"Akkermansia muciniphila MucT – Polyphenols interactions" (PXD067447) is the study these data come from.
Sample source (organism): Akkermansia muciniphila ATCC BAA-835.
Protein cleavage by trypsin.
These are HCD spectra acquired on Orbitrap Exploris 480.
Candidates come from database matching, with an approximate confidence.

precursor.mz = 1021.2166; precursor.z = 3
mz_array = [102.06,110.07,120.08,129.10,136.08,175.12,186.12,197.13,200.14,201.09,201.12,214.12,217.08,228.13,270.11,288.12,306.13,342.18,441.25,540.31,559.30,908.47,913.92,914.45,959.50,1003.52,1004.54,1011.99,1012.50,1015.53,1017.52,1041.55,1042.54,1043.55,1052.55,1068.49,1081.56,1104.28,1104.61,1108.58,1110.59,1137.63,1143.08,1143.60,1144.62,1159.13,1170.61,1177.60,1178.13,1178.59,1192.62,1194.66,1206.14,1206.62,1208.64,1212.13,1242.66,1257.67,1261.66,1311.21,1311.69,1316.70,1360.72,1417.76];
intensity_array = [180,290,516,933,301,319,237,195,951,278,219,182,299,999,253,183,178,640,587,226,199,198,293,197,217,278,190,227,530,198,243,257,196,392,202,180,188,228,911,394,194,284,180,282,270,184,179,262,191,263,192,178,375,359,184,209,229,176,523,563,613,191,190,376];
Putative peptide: NLNVVVDFVSASAREKVTQAGGTVTVLSEA
Confidence in the match: 0.90
PTMs: none
Elemental formula: C132H221N37O46
Precursor mass error: +6.1 ppm
Intensity explained: 35%
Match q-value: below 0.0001
Measured neutral mass: 3060.628 Da
Explained peaks: {"102.06": "imm. E", "120.08": "imm. F", "200.14": "a2+", "201.09": "y2-H2O+", "228.13": "b2+", "288.12": "y3-H2O+", "306.13": "y3+", "342.18": "b3+", "441.25": "b4+", "540.31": "b5+", "1004.54": "y11+", "1015.53": "prec-NH3+++", "1212.13": "y24++", "1261.66": "y25++", "1311.21": "y26++", "1316.70": "b13+", "1360.72": "y27++", "1417.76": "y28++"}